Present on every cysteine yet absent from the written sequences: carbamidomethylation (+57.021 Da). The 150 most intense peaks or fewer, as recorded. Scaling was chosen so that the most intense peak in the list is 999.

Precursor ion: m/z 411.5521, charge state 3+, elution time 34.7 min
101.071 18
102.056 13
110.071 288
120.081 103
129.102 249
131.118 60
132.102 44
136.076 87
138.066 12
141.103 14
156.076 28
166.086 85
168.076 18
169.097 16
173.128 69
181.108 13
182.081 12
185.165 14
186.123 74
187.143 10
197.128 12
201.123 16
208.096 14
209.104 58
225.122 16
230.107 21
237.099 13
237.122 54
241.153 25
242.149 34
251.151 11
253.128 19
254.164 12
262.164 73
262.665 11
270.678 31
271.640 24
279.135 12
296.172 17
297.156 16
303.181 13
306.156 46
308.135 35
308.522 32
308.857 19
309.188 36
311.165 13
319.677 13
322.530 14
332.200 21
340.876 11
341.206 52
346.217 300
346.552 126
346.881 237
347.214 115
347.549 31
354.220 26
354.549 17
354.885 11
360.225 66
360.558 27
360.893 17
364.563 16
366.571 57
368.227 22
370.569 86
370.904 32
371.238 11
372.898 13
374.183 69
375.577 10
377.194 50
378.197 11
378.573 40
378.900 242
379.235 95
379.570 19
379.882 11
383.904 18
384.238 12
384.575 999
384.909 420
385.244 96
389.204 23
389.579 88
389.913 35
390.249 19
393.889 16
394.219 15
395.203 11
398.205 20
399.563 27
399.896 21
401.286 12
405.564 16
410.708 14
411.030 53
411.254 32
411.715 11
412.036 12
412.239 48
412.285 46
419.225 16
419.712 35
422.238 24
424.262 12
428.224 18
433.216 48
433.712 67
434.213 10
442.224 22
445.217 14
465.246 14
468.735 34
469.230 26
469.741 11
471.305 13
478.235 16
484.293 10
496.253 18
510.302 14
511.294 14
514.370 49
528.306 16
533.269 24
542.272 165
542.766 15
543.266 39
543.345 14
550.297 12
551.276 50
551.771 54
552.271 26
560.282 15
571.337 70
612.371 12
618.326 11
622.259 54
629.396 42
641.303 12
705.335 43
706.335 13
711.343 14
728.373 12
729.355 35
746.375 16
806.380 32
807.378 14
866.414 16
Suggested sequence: IQGKTYPAHAF
P(correct): 0.99
PTMs: none
Formula: C58H85N15O15
Calculated mass: 1231.6350 Da
Precursor error: -0.4 ppm
Share of listed intensity explained: 19%
Bonds covered: 9 of 10
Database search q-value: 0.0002
Species: Homo sapiens
Observed mass: 1231.634 Da
Residues whose order the peaks leave open: G3-K4
Assigned peaks:
101.07  imm(Q)
110.07  imm(H)
120.08  imm(F)
136.08  imm(Y)
166.09  y1
225.12  b2-NH3
237.12  y2
242.15  b2
271.64  y5²⁺
306.16  int PAH
374.18  y3
377.19  int PAHA
378.20  int PAHA 13C
445.22  y4
496.25  y9²⁺
510.30  b5-H2O
542.27  y5
551.28  y10-H2O²⁺
551.77  y10-NH3²⁺
552.27  y10-NH3²⁺ 13C
560.28  y10²⁺
705.34  y6
706.34  y6 13C
806.38  y7
807.38  y7 13C

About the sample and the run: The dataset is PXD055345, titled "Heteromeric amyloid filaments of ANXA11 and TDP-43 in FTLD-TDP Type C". The sample was sourced from Homo sapiens. Experimental condition: material: prefrontal cortex, sarkosyl-insoluble filament extract; clinical group: FTLD-TDP type C; extract: sarkosyl-insoluble, chymotrypsin digest; fraction: 4. Digestion enzyme: chymotrypsin. The instrument in this experiment was Q Exactive Plus; ions were fragmented by HCD.